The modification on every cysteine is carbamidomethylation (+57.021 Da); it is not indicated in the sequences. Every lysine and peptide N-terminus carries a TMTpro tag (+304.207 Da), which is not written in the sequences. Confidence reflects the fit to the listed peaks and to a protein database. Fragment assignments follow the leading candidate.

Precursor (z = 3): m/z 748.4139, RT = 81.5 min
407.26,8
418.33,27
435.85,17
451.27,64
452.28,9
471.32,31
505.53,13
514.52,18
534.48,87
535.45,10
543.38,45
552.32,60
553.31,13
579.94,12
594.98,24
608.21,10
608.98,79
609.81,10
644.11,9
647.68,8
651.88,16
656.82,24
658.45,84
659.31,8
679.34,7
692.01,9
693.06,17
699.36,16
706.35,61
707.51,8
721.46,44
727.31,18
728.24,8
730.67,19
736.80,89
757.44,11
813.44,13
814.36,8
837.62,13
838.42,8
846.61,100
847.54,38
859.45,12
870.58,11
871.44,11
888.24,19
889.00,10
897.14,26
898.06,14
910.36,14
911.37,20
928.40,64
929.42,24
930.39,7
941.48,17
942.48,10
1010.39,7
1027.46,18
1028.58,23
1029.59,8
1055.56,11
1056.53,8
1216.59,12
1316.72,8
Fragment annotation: 407.26 -> y4++, 418.33 -> b1, 451.27 -> y1, 452.28 -> y1 M+1, 471.32 -> b6++, 534.48 -> b8-H2O++, 543.38 -> b8++, 552.32 -> y2, 553.31 -> y2 M+1, 579.94 -> y7++, 608.21 -> y8++, 608.98 -> b9++, 651.88 -> y9++, 658.45 -> b10++, 699.36 -> y3, 757.44 -> b4, 813.44 -> y4, 814.36 -> y4 M+1, 837.62 -> b13-H2O++, 846.61 -> b13++, 870.58 -> b5, 897.14 -> b14++, 911.37 -> y5-NH3, 928.40 -> y5, 929.42 -> y5 M+1, 941.48 -> b6, 942.48 -> b6 M+1, 1010.39 -> y6-NH3, 1027.46 -> y6, 1028.58 -> b7, 1029.59 -> b7 M+1, 1216.59 -> b9
Assignment: IPELLASGMVDNM[Oxidation]TK (99%)
Chemical formula: C85[13C]14H169N19[15N]4O30S2
Bonds covered: 12 of 14
Observed mass: 2242.220 Da
Stretches of unproven order: P2-L4

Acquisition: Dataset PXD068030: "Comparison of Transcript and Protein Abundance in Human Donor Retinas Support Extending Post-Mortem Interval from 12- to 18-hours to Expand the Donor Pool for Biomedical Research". Organism: Homo sapiens. Digestion: trypsin. Fragmentation: CID; instrument: Orbitrap Eclipse. Fragment tolerance: 0.5 m/z.